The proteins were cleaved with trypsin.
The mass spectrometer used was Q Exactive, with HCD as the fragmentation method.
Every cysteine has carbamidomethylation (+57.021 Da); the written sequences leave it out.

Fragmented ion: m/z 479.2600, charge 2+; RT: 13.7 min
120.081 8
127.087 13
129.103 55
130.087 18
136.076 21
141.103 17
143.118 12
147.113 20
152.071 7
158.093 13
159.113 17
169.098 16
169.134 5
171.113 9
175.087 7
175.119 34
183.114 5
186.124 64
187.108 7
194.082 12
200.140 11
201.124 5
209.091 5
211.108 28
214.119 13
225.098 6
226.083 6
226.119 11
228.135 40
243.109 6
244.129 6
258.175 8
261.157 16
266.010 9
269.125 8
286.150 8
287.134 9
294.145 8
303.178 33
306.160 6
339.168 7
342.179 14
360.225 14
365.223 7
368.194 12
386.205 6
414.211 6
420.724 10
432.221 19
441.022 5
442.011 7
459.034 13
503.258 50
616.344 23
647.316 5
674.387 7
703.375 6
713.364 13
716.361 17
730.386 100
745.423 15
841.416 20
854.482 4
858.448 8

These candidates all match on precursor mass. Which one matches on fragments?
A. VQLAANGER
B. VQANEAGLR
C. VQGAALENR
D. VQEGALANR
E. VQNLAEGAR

Candidate E. Tally of matched b and y ions: 4 for A, 4 for B, 4 for C, 4 for D and 9 for E.

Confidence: 0.99
Fragment assignments: y1-17 at 158.093, y1 at 175.119, a2 at 200.140, b2-17 at 211.108, b2 at 228.135, int(QN) at 243.109, y3-17 at 286.150, y3 at 303.178, b3 at 342.179, y4-18 at 414.211, y8-18^2 at 420.724, y4 at 432.221, y5 at 503.258, y6 at 616.344, y7-17 at 713.364, y7 at 730.386, y8-17 at 841.416, y8 at 858.448